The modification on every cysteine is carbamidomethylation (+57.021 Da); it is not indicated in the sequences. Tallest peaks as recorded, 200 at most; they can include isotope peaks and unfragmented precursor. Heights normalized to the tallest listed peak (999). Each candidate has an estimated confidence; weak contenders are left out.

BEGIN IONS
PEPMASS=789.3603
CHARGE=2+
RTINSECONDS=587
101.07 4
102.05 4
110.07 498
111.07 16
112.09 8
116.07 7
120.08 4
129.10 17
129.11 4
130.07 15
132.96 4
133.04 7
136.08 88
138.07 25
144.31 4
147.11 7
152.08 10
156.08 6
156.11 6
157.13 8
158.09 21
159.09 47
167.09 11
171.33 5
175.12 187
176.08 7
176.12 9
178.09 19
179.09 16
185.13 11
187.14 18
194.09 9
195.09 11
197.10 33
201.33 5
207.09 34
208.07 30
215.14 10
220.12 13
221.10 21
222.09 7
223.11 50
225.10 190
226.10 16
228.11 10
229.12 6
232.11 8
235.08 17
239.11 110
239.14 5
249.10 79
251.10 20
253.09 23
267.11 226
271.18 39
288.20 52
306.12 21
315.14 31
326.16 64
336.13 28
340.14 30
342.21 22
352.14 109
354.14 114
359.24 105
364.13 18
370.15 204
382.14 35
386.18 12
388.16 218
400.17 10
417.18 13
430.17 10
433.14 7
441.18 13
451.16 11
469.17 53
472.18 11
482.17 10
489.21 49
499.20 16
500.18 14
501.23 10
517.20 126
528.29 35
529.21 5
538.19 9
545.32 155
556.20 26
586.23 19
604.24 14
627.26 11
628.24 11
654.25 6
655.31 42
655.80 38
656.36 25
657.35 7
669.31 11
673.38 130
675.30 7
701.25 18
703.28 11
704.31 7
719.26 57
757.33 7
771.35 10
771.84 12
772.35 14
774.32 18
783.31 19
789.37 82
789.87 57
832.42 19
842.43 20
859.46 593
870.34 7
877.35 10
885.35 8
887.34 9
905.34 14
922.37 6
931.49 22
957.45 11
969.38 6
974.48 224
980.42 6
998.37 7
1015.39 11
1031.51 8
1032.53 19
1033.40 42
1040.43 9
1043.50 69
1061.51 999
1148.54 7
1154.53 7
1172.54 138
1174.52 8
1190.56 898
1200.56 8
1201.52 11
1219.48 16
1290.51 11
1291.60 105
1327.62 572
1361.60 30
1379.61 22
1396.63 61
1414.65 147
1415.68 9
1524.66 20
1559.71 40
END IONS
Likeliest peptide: YSHESDWQWALR
ID confidence: high, 99%
Also possible: none
Mods: none
Calculated monoisotopic mass: 1576.7059 Da
Bond coverage: 11 of 11
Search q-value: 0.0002
Order not shown by the fragments: none
Fragment annotation: y(1)+ 175.12; y(2)+ 288.20; y(3)+ 359.24; y(4)+ 545.32; y(5)+ 673.38; y(6)+ 859.46; y(7)+ 974.48; y(8)+ 1061.51; y(9)+ 1190.56; y(10)+ 1327.62; y(11)+ 1414.65; b(2)+ 251.10; b(3)+ 388.16; b(4)+ 517.20; b(5)+ 604.24; b(6)+ 719.26; b(7)+ 905.34; b(8)+ 1033.40; b(9)+ 1219.48; b(10)+ 1290.51; y(1)-NH3+ 158.09; y(2)-NH3+ 271.18; y(3)-NH3+ 342.21; y(4)-NH3+ 528.29; y(6)-NH3+ 842.43; y(7)-NH3+ 957.45; y(8)-H2O+ 1043.50; y(9)-H2O+ 1172.54; y(10)-H2O++ 655.31; y(10)-NH3++ 655.80; y(11)-H2O+ 1396.63; b(3)-H2O+ 370.15; b(4)-H2O+ 499.20; b(5)-H2O+ 586.23; b(6)-H2O+ 701.25; b(8)-H2O+ 1015.39; a(2)+ 223.11; a(4)+ 489.21; a(7)+ 877.35; int AL-CO 157.13; int AL 185.13; int SH-CO 197.10; int SH-H2O 207.09; int SH 225.10; int HE-CO 239.11; int HE-H2O 249.10; int HE 267.11; int WQ 315.14; int SHE-H2O 336.13; int SHE 354.14; int QWA 386.18; int DWQ 430.17; int SHES 441.18; int HESD 469.17; int WQW 501.23; imm Q 101.07; imm E 102.05; imm H 110.07; imm R-NH3 112.09; imm R 129.11; imm Y 136.08; imm W 159.09; imm H 13C 111.07; y(1)+ 13C 176.12; int SH 13C 226.10

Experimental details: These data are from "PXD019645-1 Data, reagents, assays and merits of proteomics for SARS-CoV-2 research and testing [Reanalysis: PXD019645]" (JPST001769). The peptides come from proteins digested with trypsin. Instrument of acquisition: Orbitrap Fusion Lumos.